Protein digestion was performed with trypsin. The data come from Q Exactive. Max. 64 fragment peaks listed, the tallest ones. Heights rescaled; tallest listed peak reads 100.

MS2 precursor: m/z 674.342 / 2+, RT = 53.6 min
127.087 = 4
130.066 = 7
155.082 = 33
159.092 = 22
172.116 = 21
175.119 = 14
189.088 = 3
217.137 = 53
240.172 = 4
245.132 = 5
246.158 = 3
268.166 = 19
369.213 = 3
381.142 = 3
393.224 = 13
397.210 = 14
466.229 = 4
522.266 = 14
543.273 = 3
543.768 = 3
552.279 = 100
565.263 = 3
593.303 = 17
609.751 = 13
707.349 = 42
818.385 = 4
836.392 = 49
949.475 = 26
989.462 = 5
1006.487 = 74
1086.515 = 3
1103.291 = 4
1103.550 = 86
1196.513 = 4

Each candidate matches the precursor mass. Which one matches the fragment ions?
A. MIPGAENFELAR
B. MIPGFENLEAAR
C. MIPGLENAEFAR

Option: C; peptide: MIPGLENAEFAR. Series b and y, matched ions: 7 for A, 7 for B and 12 for C.

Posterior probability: 0.99
Fragment annotation:
175.119 y1 +R
246.158 y2 +A
393.224 y3 +F
522.266 y4 +E
593.303 y5 +A
707.349 y6 +N
836.392 y7 +E
949.475 y8 +L
1006.487 y9 +G
1103.550 y10 +P
552.279 y10(2+)
245.132 b2 +MI
818.385 y7-H2O
989.462 y9-NH3
1086.515 y10-NH3
543.273 y10-H2O(2+)
543.768 y10-NH3(2+)
217.137 a2
127.087 PG-CO internal
155.082 PG internal
268.166 IPG internal
397.210 PGLE internal